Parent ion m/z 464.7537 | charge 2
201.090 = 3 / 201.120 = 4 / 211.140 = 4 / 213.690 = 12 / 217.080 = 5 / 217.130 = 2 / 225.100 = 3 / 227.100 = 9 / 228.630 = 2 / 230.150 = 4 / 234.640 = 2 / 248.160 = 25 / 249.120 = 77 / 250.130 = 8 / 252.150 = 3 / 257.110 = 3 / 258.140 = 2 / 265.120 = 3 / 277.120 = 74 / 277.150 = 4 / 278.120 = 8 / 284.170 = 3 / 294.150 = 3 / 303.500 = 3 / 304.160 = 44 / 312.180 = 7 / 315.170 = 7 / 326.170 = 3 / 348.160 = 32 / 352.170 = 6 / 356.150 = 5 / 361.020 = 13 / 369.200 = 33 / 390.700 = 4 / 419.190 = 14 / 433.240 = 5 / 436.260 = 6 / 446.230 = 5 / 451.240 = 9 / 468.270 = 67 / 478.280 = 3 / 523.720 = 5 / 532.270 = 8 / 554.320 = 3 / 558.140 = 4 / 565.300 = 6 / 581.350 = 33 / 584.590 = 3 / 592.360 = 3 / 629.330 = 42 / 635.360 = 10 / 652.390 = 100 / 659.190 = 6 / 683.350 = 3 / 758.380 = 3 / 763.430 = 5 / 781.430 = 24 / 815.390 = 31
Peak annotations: 652.390 is y6, 249.120 is a2, 277.120 is b2, 468.270 is y4, 369.200 is y3, 581.350 is y5, 348.160 is b3, 781.430 is y7, 635.360 is y6-NH3, 451.240 is y4-NH3, 312.180 is y2, 352.170 is y3-NH3, 763.430 is y7-H2O, 201.090 is int. EA, 234.640 is y4 2+
Matches:
* FEAIVGHR (firm)
Mods: none
Calculated monoisotopic mass: 927.4926 Da
Precursor mass error: +0.2 ppm
Bonds covered: 6 of 7
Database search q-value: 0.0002
Protein: 17-beta-hydroxysteroid dehydrogenase 13 (Hsd17b13, Q5M875)
Species: Rattus norvegicus
Order taken from the database: H7-R8

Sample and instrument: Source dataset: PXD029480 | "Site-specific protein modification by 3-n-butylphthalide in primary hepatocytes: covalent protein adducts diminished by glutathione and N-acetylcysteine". Organism: Rattus norvegicus. Cleaved with trypsin. The instrument in this experiment was Q Exactive HF-X.